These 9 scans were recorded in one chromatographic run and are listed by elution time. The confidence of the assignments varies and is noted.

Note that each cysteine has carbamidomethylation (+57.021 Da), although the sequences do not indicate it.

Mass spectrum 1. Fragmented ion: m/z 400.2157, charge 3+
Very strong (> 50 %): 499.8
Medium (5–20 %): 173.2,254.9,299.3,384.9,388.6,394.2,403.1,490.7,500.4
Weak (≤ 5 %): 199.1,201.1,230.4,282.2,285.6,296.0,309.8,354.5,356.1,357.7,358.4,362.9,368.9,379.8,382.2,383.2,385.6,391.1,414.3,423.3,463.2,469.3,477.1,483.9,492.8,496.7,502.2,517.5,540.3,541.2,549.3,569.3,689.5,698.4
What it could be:
1. TVTKAETGTYK	80%
What each peak is: [(499.8, "y9^2+"), (384.9, "y7^2+"), (173.2, "a2"), (490.7, "y9-H2O^2+"), (201.1, "b2"), (549.3, "y10^2+"), (698.4, "y6")]

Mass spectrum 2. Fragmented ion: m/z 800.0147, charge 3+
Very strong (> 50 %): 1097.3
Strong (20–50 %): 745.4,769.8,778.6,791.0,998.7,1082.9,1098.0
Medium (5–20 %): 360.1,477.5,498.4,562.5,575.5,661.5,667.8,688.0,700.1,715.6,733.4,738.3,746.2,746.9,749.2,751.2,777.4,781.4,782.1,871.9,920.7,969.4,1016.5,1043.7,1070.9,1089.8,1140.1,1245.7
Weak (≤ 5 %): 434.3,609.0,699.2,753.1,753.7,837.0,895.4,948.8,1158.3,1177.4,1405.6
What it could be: not identified

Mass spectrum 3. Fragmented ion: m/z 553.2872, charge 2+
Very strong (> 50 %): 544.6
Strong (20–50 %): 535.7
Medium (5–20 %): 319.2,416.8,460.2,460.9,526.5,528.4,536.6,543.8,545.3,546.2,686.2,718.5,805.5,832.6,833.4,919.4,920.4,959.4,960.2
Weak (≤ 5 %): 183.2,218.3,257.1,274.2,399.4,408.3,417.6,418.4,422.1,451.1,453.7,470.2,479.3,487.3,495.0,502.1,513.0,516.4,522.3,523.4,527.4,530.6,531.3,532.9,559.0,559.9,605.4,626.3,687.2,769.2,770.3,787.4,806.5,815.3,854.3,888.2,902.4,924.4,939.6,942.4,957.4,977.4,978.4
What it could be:
1. WSNGDKVTAK	99%
Mass error: +3.1 ppm
Protein's organism: Lactiplantibacillus plantarum
Stretches of unproven order: G4-V7
What each peak is: [(544.6, "parent-H2O^2+"), (832.6, "y8"), (460.2, "y9^2+"), (919.4, "y9"), (416.8, "y8^2+"), (718.5, "y7"), (959.4, "b9"), (833.4, "y8 iso1"), (319.2, "y3"), (528.4, "y5-H2O"), (920.4, "y9 iso1"), (218.3, "y2"), (902.4, "y9-NH3"), (787.4, "b7"), (942.4, "b9-NH3"), (274.2, "b2")]

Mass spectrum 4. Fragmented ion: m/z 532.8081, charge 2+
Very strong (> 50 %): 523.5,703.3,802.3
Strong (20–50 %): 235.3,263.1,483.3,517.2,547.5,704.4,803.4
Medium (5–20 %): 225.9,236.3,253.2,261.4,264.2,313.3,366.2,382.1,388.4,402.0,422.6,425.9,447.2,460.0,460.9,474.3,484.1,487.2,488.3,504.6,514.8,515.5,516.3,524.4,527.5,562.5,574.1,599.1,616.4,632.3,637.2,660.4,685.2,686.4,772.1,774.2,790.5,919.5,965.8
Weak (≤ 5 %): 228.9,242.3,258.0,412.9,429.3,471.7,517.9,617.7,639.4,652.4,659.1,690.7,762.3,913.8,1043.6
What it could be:
1. VYVSNNLKK	95%
Mass error: -0.9 ppm
Protein's organism: Lactiplantibacillus plantarum
Stretches of unproven order: N5-L7
What each peak is: [(802.3, "y7"), (703.3, "y6"), (523.5, "parent-H2O^2+"), (235.3, "a2"), (704.4, "y6 iso1"), (263.1, "b2"), (803.4, "y7 iso1"), (483.3, "y8^2+"), (402.0, "y7^2+"), (474.3, "y8-H2O^2+"), (616.4, "y5"), (686.4, "y6-NH3"), (460.0, "b8^2+"), (790.5, "b7"), (685.2, "y6-H2O"), (660.4, "b6-NH3"), (762.3, "a7")]

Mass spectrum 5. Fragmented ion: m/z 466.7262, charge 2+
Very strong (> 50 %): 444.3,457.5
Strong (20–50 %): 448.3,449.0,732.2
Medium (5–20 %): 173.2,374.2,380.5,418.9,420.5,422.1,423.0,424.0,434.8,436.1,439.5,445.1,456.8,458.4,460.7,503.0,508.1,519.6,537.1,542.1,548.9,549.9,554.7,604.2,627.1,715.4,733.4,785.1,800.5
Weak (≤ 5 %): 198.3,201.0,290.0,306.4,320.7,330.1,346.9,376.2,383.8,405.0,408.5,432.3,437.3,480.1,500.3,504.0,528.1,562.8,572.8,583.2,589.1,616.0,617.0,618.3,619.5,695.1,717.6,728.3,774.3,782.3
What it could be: none found

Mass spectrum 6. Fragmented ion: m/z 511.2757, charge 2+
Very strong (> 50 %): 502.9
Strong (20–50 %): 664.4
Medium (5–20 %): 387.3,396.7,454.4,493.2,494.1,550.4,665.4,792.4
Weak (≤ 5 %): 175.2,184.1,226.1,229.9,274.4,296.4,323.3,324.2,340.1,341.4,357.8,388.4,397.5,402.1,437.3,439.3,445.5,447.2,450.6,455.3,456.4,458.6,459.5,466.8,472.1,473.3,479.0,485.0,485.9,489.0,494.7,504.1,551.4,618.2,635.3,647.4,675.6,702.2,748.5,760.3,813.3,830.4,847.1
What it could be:
1. NDKNYLVR	98%
Mass error: +1.6 ppm
Protein's organism: Lactiplantibacillus plantarum
Stretches of unproven order: N1-D2
What each peak is: [(664.4, "y5"), (396.7, "y6^2+"), (550.4, "y4"), (665.4, "y5 iso1"), (792.4, "y6"), (387.3, "y3"), (472.1, "b4"), (175.2, "y1"), (274.4, "y2"), (551.4, "y4 iso1"), (647.4, "y5-NH3"), (830.4, "b7-NH3")]

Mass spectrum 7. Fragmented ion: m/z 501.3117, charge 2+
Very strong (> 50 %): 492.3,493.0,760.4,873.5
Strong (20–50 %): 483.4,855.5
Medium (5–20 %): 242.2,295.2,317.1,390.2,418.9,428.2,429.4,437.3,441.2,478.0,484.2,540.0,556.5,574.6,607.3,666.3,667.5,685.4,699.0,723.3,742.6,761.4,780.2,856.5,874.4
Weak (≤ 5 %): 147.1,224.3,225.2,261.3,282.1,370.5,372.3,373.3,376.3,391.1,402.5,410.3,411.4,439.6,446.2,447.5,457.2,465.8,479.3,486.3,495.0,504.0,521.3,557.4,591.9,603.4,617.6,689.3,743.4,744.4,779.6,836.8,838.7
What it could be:
1. KLWKEGLK	98%
Mass error: +1.9 ppm
Protein's organism: Lactiplantibacillus plantarum
Stretches of unproven order: G6-L7
What each peak is: [(492.3, "parent-H2O^2+"), (873.5, "y7"), (760.4, "y6"), (855.5, "b7"), (761.4, "y6 iso1"), (428.2, "b3"), (874.4, "y7 iso1"), (856.5, "b7 iso1"), (317.1, "y3"), (437.3, "y7^2+"), (685.4, "b5"), (410.3, "b3-H2O"), (147.1, "y1"), (225.2, "b2-NH3"), (446.2, "y4"), (743.4, "y6-NH3")]

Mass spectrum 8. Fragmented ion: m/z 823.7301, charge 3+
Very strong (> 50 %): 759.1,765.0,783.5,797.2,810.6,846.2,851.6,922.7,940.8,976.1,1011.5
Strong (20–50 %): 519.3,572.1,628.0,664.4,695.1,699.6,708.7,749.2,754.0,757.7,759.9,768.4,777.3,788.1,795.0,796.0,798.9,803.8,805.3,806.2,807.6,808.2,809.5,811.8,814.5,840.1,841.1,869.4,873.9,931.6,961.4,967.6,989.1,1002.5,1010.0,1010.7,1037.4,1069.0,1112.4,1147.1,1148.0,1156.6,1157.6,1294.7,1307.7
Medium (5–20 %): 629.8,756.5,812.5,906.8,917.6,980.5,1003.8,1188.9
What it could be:
1. SSASDAASTVGTYYKGNTVNYNAK	99%
Mass error: +9.3 ppm
Protein's organism: Lactiplantibacillus plantarum
Stretches of unproven order: S2-A3, S8-V10, T12-K15, G16-N17, T18-K24
What each peak is: [(940.8, "y17^2+"), (797.2, "y14^2+"), (1011.5, "y19^2+"), (976.1, "y18^2+"), (1069.0, "y20^2+"), (768.4, "y13^2+"), (1112.4, "y21^2+"), (572.1, "b7-H2O"), (519.3, "b6"), (795.0, "y23^3+"), (809.5, "y7"), (980.5, "y9")]

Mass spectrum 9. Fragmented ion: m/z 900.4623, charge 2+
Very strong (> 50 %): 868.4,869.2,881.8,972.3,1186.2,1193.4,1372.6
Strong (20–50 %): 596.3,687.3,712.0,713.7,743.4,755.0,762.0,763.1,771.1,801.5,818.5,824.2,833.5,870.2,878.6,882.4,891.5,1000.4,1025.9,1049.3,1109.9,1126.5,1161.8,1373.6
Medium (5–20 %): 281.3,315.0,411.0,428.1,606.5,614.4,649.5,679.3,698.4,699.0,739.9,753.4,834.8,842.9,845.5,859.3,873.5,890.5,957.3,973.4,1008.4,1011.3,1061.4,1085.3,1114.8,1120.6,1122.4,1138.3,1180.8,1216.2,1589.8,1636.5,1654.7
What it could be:
1. NLSIADTIGDHQQM(ox)IK	50%
What each peak is: [(868.4, "b9-NH3"), (972.3, "y8"), (1372.6, "y12"), (1186.2, "y10"), (771.1, "b14^2+"), (596.3, "b6-H2O"), (687.3, "a7 or y12^2+"), (891.5, "parent-H2O^2+"), (743.4, "y13^2+"), (1000.4, "b10"), (1373.6, "y12 iso1"), (973.4, "y8 iso1"), (614.4, "b6"), (698.4, "b7-NH3"), (315.0, "b3"), (1636.5, "b15-NH3"), (1085.3, "y9"), (1120.6, "b11-NH3"), (428.1, "b4"), (411.0, "b4-NH3")]

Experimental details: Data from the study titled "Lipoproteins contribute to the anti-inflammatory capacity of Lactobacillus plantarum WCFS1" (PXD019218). The sample was obtained from Lactiplantibacillus plantarum WCFS1. Proteins were proteolysed with trypsin. Acquisition: CID on LTQ Orbitrap. Low-resolution MS/MS; allow 0.5 m/z on fragment masses.